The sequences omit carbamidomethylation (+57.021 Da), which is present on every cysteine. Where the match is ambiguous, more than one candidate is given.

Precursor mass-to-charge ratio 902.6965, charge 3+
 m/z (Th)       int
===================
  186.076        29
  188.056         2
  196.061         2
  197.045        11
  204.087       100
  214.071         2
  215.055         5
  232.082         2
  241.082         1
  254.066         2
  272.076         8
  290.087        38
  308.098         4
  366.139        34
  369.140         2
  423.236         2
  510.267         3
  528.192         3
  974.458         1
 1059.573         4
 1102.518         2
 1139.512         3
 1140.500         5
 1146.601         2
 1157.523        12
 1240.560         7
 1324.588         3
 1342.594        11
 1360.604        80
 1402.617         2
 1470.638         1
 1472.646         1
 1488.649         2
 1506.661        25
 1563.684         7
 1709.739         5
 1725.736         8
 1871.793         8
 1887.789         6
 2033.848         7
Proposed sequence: unidentified

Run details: The sample comes from Homo sapiens. Sample details: strain: U2OS expressing HA-RelA; material: HA-RelA immunoprecipitate from cell lysate; genotype: stable HA-RelA expression; extract: TiO2 phosphopeptide enrichment; medium: DMEM with 10% fetal bovine serum. Digestion was done with trypsin. Instrument: Q Exactive HF (fragmentation by CID).